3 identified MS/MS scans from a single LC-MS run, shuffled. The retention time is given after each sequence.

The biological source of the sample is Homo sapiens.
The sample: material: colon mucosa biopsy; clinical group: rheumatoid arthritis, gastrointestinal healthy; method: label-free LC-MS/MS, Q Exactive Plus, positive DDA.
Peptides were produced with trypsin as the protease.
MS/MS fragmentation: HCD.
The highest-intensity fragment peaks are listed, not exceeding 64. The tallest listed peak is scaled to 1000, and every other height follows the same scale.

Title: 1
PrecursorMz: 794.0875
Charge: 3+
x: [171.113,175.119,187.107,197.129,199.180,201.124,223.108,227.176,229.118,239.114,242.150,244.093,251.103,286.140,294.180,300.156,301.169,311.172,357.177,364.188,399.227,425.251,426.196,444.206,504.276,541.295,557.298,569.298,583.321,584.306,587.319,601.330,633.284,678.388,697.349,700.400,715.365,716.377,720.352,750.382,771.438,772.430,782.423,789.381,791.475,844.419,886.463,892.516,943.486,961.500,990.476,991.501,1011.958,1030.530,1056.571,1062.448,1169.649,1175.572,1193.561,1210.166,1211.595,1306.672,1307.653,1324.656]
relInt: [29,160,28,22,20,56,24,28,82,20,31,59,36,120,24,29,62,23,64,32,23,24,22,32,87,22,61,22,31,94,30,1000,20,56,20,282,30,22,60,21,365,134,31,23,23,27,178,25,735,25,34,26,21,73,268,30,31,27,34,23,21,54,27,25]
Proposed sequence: GALDSLGTFVSYLLGDAVPTVER
Estimated probability: 99%
Other candidates: none close
Annotated peaks: int(LG) = 171.113; y1+ = 175.119; int(VS) = 187.107; int(VP) = 197.129; int(LL-CO) = 199.180; int(SL) = 201.124; int(SY-CO) = 223.108; int(LL) = 227.176; int(LD) = 229.118; b3+ = 242.150; int(GDA) = 244.093; int(SY) = 251.103; int(LGD) = 286.140; int(ALD) = 300.156; y5++ = 301.169; b4+ = 357.177; int(SYL) = 364.188; b5-H2O+ = 426.196; b5+ = 444.206; y4+ = 504.276; b6+ = 557.298; y5-H2O+ = 583.321; y5-NH3+ = 584.306; y5+ = 601.330; b8-H2O+ = 697.349; y6+ = 700.400; b8+ = 715.365; y7+ = 771.438; b9-H2O+ = 844.419; y8+ = 886.463; y9+ = 943.486; b10+ = 961.500; b11-H2O+ = 1030.530; y10+ = 1056.571; y11+ = 1169.649; b12+ = 1211.595; b13-H2O+ = 1306.672
RT: 256.9 min

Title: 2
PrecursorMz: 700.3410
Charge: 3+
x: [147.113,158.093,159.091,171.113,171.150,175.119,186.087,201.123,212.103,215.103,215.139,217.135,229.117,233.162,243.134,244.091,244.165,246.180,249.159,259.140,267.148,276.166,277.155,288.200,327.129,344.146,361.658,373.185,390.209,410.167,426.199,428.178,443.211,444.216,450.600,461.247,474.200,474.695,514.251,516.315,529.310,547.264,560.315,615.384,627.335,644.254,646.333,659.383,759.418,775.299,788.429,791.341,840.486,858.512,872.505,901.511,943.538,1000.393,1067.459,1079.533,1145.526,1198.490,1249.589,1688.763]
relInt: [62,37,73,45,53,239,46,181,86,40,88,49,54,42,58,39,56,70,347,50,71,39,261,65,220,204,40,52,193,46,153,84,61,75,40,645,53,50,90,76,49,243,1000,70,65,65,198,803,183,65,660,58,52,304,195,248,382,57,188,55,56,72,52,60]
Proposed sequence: IYFPNDTSEMLEVVANTR
Estimated probability: 99%
Other candidates: none close
Annotated peaks: y1-NH3+ = 158.093; int(VA) = 171.113; y1+ = 175.119; int(AN) = 186.087; int(EV-CO) = 201.123; int(PN) = 212.103; int(LE-CO) = 215.139; int(EV) = 229.117; int(LE) = 243.134; a2+ = 249.159; y2+ = 276.166; b2+ = 277.155; int(PND) = 327.129; y3-NH3+ = 373.185; y3+ = 390.209; int(PNDT) = 428.178; y4-NH3+ = 444.216; y4+ = 461.247; int(FPND) = 474.200; y5+ = 560.315; int(PNDTSE) = 644.254; y6+ = 659.383; y7+ = 788.429; y8+ = 901.511; b9+ = 1067.459
RT: 207.3 min

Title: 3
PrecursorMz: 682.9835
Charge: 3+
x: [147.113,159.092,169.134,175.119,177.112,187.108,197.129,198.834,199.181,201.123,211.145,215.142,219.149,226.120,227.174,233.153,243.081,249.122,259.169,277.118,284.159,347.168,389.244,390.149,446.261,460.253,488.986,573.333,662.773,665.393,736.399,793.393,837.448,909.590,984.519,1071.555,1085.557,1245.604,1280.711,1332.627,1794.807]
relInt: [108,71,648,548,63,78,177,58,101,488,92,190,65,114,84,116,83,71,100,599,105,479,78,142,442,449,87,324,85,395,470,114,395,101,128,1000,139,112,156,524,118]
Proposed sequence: (-17.03)-QMFEPVSC(+57.02)TFTYLLGDR
Estimated probability: 99%
Other candidates: none close
Annotated peaks: y1+ = 175.119; b2+ = 243.081; int(PVS) = 284.159; y3+ = 347.168; b3+ = 390.149; y4+ = 460.253; y5+ = 573.333; y6+ = 736.399; y7+ = 837.448; y8+ = 984.519; y9+ = 1085.557; y10+ = 1245.604; y11+ = 1332.627
RT: 256.0 min